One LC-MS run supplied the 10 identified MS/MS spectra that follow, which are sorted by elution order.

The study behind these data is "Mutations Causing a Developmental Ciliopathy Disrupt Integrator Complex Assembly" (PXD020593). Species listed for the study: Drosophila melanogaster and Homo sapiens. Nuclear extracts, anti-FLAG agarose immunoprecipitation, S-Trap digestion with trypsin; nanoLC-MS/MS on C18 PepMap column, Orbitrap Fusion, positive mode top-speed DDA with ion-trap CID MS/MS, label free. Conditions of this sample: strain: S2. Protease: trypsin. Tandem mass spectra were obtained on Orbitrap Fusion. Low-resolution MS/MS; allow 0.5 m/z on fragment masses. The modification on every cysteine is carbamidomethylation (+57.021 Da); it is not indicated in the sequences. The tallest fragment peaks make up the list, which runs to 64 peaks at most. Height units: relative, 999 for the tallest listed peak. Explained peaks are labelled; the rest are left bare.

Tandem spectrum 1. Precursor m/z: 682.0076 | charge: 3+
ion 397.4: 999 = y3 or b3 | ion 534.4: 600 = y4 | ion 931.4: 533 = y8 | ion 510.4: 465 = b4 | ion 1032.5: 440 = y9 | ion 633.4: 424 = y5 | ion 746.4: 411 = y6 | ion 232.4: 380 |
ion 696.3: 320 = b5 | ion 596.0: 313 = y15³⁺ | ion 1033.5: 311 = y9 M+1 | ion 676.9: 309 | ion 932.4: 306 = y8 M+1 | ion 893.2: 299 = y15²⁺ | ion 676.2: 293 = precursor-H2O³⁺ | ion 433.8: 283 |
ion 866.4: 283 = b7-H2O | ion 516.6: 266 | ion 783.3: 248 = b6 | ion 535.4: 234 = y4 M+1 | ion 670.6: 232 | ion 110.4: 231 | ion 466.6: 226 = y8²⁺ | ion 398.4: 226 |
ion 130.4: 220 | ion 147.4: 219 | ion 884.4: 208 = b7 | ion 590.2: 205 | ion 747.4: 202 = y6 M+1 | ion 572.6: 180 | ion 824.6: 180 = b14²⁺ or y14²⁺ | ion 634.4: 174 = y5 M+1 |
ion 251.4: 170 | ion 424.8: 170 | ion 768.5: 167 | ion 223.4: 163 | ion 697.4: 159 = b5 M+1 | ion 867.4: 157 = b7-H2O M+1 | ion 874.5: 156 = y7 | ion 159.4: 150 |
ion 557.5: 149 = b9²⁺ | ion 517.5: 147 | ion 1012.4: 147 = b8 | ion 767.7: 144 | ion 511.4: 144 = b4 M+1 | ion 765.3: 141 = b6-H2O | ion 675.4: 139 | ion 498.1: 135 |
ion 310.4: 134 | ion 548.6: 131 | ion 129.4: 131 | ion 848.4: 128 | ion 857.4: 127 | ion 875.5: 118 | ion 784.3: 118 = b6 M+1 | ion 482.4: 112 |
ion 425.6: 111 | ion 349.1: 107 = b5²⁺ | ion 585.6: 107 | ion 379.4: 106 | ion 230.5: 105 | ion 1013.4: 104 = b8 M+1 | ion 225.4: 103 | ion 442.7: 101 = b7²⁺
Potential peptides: {"CVHIWSTQTGQLVHSYK": "high"}

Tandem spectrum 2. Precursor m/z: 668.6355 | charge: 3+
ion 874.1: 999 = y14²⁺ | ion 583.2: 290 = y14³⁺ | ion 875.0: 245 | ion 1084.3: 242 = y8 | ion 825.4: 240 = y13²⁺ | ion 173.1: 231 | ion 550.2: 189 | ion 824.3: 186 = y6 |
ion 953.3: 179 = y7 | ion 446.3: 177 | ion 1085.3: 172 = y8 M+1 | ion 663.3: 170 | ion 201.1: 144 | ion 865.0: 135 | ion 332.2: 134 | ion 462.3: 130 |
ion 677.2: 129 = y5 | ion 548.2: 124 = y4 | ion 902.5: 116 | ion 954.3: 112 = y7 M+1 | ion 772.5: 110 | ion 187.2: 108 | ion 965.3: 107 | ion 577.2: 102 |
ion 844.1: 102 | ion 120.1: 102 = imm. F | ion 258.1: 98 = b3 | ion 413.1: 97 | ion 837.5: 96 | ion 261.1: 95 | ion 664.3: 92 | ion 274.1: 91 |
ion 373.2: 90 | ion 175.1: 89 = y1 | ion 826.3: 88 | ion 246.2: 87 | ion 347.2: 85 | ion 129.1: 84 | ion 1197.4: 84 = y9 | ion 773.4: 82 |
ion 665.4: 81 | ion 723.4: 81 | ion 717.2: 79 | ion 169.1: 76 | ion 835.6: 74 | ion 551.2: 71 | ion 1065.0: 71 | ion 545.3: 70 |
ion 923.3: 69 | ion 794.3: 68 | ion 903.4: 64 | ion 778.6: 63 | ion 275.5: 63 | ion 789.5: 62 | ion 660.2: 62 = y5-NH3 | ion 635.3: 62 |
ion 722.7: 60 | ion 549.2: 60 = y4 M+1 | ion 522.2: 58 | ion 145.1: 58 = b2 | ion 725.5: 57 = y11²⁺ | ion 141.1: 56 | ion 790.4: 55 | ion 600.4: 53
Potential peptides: {"SGLPAEDHLMEFEQNMR": "high"}

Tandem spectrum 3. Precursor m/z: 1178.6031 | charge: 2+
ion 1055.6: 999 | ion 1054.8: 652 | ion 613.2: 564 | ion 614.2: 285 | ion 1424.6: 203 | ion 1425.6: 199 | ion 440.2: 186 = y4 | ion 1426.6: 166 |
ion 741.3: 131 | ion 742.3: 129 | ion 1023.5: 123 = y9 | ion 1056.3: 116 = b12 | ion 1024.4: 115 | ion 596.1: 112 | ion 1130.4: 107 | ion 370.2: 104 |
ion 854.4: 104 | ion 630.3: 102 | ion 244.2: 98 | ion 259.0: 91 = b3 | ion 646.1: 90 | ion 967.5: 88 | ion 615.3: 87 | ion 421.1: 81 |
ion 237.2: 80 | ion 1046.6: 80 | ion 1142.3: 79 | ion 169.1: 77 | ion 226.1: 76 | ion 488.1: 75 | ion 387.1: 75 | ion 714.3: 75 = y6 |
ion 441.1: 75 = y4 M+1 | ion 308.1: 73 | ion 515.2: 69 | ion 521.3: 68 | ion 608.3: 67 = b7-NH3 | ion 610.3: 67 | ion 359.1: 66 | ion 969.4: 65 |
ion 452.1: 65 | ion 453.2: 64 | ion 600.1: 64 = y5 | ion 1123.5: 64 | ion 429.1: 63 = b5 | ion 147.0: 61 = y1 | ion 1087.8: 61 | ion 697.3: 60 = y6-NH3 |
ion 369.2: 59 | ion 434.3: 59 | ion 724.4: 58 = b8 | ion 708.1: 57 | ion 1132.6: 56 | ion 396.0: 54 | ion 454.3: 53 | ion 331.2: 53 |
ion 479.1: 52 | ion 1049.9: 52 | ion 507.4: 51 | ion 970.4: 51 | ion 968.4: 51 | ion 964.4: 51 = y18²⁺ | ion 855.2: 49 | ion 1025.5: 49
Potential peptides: {"SNGLGPVVSGSTNYPVINCPPVK": "fairly high"}

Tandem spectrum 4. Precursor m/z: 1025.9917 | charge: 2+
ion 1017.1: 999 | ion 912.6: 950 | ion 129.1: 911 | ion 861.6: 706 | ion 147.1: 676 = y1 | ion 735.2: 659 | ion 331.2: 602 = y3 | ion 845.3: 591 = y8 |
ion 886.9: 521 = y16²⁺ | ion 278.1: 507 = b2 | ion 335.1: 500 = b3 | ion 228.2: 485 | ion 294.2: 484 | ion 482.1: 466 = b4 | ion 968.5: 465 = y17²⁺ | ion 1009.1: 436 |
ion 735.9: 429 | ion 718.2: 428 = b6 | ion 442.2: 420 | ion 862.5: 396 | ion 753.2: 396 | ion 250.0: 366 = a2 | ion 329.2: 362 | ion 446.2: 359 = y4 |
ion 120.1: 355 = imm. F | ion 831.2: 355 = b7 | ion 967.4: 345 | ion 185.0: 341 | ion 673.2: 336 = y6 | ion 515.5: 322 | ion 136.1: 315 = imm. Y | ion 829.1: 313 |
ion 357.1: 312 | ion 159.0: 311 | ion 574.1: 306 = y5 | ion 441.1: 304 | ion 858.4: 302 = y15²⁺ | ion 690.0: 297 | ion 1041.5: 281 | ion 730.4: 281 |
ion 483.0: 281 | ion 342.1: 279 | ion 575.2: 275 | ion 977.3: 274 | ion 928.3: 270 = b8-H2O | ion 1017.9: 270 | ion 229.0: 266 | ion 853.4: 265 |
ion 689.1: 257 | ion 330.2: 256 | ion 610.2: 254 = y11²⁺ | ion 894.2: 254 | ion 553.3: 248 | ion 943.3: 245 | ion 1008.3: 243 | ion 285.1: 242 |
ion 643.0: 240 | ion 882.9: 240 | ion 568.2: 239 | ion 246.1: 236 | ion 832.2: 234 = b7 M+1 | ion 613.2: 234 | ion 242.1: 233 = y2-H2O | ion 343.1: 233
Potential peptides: {"NYGFVHLDCVGDVQDAIK selected as M+1": "fairly high"}

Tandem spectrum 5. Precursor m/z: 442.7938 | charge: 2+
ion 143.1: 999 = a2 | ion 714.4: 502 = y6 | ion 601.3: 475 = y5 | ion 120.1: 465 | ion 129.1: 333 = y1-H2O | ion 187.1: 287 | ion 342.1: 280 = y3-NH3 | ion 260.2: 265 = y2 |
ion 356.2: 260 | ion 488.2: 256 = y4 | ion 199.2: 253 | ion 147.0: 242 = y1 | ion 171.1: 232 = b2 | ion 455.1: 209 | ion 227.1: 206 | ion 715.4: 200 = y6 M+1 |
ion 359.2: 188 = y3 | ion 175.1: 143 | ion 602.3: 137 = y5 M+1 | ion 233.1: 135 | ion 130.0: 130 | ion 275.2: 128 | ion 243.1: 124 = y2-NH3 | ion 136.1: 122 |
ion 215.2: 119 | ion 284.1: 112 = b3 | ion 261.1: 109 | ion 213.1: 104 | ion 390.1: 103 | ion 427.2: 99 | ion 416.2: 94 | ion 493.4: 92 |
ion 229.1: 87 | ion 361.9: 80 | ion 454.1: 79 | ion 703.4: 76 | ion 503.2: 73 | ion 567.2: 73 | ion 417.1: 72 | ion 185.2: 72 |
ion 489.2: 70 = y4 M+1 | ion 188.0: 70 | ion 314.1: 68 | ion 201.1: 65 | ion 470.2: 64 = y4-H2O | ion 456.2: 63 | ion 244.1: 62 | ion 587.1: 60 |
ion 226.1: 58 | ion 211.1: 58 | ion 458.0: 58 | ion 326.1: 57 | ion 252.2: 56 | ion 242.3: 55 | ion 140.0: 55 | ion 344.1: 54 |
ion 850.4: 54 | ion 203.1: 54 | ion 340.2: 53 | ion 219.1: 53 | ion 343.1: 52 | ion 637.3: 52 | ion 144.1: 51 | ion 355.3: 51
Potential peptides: {"GLLLEVIK": "high"}

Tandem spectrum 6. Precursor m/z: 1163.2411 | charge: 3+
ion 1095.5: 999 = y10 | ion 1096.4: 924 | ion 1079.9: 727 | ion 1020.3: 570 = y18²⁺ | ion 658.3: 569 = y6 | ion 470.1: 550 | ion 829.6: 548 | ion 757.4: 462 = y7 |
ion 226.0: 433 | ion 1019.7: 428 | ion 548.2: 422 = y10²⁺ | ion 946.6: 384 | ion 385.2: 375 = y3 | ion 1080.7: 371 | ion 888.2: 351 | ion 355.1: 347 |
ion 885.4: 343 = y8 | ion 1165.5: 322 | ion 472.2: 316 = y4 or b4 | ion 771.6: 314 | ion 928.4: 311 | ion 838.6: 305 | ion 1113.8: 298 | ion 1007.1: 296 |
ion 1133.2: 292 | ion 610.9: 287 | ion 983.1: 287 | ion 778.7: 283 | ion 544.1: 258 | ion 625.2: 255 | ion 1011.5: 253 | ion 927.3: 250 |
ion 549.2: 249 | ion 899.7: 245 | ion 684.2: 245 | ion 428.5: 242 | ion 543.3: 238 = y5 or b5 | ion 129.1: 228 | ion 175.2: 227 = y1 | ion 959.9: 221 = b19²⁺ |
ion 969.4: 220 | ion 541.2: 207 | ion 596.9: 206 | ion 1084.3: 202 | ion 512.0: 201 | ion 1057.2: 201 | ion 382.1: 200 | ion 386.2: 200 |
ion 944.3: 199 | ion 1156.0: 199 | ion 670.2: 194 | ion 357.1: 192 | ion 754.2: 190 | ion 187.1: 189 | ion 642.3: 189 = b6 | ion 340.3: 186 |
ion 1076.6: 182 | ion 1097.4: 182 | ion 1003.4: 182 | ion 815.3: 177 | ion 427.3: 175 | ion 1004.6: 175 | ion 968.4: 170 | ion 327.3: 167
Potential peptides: {"IKTEAVSSSTSGSLTPQEDVDMEPLQVDASPIR": "fairly high"}

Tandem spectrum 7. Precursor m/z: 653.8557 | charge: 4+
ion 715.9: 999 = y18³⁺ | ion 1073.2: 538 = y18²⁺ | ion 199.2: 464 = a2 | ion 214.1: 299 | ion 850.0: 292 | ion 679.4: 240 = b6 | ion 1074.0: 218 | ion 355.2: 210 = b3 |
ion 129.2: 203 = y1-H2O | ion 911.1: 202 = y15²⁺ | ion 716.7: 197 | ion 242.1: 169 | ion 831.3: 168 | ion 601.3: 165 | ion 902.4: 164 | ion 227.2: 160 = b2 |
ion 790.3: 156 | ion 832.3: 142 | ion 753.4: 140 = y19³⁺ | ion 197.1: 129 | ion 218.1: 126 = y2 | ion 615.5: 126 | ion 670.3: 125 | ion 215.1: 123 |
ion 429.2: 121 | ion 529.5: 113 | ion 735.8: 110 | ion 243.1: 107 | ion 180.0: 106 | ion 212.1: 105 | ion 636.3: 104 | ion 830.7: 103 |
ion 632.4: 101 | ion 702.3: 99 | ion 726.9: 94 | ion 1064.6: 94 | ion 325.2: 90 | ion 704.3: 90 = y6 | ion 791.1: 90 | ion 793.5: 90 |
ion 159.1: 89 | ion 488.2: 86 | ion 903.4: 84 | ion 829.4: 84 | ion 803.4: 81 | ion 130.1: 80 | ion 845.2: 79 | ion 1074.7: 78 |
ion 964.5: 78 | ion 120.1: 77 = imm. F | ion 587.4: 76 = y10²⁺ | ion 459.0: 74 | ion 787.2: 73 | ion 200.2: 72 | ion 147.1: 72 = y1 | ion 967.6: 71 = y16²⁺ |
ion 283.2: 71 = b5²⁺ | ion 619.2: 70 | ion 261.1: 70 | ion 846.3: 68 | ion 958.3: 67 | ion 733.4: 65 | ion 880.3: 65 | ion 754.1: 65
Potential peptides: {"LIQIPNICPFKDDILKEVEEAK": "high"}

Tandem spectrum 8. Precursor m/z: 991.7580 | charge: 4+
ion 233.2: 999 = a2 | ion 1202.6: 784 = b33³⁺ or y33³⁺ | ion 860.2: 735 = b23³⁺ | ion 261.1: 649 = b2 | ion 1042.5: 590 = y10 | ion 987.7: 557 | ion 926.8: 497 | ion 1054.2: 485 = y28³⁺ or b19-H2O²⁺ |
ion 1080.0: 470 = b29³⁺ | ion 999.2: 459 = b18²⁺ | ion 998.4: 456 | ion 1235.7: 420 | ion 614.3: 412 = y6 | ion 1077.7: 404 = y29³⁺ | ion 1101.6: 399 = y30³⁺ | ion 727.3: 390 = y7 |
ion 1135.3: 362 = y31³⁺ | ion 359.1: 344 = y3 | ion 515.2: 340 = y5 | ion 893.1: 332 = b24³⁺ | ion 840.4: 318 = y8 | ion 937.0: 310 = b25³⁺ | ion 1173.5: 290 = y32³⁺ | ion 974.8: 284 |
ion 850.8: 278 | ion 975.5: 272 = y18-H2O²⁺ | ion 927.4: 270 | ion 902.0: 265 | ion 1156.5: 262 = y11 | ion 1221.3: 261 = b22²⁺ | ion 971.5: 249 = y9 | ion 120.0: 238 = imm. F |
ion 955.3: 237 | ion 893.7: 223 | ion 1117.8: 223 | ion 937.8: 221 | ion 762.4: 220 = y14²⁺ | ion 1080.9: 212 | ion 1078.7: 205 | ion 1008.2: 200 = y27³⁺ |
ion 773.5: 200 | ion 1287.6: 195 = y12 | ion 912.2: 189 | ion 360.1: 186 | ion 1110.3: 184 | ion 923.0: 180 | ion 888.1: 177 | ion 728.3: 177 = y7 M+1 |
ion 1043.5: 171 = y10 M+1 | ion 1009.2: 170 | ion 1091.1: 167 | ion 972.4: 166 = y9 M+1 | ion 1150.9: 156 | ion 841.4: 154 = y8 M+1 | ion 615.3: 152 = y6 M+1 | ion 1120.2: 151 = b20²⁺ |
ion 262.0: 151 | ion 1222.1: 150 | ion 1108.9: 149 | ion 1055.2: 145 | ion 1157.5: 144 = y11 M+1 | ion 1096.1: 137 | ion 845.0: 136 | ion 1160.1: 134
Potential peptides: {"FIVSDTAAHIVNTWRPSTQNMAHVMNAMLIVGVPSR": "high"}

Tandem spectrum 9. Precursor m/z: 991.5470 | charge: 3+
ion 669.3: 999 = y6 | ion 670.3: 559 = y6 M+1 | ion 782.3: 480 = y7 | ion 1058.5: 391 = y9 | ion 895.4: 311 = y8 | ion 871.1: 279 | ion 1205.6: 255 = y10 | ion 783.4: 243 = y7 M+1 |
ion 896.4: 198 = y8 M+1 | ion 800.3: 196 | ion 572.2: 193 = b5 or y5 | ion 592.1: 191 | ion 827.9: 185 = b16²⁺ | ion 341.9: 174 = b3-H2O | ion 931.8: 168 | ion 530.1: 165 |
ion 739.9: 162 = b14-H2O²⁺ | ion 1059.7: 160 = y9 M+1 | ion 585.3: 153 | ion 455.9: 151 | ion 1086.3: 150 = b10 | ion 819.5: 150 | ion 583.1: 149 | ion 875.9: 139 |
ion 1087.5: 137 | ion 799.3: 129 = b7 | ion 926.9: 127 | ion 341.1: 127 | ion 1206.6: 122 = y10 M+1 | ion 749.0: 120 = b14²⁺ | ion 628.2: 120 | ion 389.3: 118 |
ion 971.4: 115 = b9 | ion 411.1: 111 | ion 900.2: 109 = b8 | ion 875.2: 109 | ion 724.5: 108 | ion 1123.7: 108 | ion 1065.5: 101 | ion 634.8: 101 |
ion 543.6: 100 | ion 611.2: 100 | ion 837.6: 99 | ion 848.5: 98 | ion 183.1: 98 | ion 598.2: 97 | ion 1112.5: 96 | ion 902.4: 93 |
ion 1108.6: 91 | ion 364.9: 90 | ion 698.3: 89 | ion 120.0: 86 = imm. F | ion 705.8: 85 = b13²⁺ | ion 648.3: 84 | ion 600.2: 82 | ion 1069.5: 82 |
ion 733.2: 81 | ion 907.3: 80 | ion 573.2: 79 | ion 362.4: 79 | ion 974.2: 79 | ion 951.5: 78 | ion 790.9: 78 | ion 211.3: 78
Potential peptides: {"QACLVNLTADPILSGTLFYLLPQGLVR": "fairly high"}

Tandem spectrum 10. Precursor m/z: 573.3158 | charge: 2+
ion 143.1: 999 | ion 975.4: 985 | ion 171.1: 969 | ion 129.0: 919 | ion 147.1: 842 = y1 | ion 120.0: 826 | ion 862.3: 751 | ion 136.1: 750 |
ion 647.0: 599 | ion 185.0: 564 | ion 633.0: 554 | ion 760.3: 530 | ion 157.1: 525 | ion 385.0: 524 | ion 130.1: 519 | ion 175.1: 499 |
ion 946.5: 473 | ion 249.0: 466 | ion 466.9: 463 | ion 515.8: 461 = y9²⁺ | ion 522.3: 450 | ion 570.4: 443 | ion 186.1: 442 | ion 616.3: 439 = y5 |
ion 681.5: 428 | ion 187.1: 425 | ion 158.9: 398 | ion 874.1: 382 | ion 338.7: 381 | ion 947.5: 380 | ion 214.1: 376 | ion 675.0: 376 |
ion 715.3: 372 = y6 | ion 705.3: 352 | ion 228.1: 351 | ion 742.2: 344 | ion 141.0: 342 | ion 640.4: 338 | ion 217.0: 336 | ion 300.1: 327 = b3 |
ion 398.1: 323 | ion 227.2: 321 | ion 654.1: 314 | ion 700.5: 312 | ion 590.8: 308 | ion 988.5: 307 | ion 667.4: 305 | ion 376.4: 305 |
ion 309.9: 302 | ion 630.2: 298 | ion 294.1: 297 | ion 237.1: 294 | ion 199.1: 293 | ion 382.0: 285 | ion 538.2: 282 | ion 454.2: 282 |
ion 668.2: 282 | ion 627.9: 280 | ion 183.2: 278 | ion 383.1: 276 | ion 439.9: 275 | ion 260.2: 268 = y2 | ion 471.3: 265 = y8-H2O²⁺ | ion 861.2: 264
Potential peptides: {"DALMVLNELK": "fairly high"}